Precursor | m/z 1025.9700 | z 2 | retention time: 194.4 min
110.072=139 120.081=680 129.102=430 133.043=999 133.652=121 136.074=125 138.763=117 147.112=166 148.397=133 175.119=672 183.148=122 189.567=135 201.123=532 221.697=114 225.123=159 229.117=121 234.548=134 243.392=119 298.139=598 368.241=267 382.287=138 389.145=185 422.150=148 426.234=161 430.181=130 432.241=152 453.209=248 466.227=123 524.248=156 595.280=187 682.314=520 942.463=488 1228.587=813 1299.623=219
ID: DIC(cam)FNTAGTQFLSAAYDR via the M+1 peak
Match confidence: 85%
PTMs: carbamidomethylation on C3
Elemental formula: C89H132N24O30S
Intensity explained: 64%
Backbone bonds with an ion: 10 of 17
Measured neutral mass: 2049.925 Da (M+1 peak)
Order not fixed by the main ion series: D1-I2, F4-T6, G8-Q10, F11-L12, Y16-D17
Assignments:
110.072=139(n/a) 120.081=680(immonium F) 129.102=430(n/a) 133.043=999(immonium C(cam)) 133.652=121(n/a) 136.074=125(immonium Y) 138.763=117(n/a) 147.112=166(n/a) 148.397=133(n/a) 175.119=672(y(1)) 183.148=122(n/a) 189.567=135(n/a) 201.123=532(a(2)) 221.697=114(n/a) 225.123=159(n/a) 229.117=121(b(2)) 234.548=134(n/a) 243.392=119(n/a) 298.139=598(n/a) 368.241=267(n/a) 382.287=138(n/a) 389.145=185(b(3)) 422.150=148(int(C(cam)FN)) 426.234=161(n/a) 430.181=130(n/a) 432.241=152(n/a) 453.209=248(y(3)) 466.227=123(n/a) 524.248=156(y(4)) 595.280=187(y(5)) 682.314=520(y(6)) 942.463=488(y(8)) 1228.587=813(y(11)) 1299.623=219(y(12))

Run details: Sample: Homo sapiens. Sample details: strain: primary human umbilical vein endothelial cells (HUVEC); material: cells; extract: nuclear protein fraction; treatment: untreated control; method: Q Exactive, data-dependent label-free. Protein digestion was performed with trypsin. MS2 fragmentation method: HCD.